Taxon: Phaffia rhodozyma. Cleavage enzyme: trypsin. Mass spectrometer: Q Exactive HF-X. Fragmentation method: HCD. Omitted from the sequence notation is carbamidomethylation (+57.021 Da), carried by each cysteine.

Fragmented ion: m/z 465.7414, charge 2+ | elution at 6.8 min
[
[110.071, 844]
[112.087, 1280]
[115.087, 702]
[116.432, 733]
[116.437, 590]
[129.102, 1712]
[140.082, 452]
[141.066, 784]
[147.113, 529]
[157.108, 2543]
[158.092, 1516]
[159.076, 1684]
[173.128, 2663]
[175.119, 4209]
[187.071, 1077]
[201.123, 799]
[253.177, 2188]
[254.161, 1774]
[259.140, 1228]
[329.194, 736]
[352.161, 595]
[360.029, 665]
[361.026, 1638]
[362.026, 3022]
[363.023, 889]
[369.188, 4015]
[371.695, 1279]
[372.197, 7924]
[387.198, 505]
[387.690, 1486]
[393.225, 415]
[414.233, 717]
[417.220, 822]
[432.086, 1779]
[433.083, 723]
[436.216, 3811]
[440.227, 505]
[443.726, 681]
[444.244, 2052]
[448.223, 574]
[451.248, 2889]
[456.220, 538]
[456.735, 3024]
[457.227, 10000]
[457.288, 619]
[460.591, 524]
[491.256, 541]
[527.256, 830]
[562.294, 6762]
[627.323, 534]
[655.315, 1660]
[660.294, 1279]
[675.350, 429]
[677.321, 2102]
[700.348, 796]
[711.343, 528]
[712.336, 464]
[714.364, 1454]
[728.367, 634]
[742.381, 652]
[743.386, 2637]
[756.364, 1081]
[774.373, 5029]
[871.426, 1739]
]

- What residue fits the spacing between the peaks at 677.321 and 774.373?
  The spacing of 97.052 matches proline (P), whose residue mass is 97.053.

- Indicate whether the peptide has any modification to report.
  None.

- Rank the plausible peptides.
  RPDASQTR
How sure: 0.99

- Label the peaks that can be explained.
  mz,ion
112.087,imm(R-NH3)
141.066,internal AS-H2O
157.108,y1-H2O
158.092,y1-NH3
159.076,internal AS
175.119,y1
187.071,internal DA
254.161,b2
259.140,y2-NH3
352.161,b3-NH3
369.188,b3
387.198,y3-NH3
387.690,y7++
440.227,b4
456.735,prec-H2O++
457.227,prec-NH3++
491.256,y4
527.256,b5
562.294,y5
627.323,a6
655.315,b6
660.294,y6-NH3
677.321,y6
728.367,a7
756.364,b7
774.373,y7

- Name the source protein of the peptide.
  Mov34-domain-containing protein (A0A0F7SNV5), residues 32 to 39.

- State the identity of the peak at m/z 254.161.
  The peak at m/z 254.161 is assigned to b2, which represents the first 2 residues (RP), charge 1+.

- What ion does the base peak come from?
  The signal at m/z 457.227 corresponds to prec-NH3++, namely the whole peptide after loss of ammonia.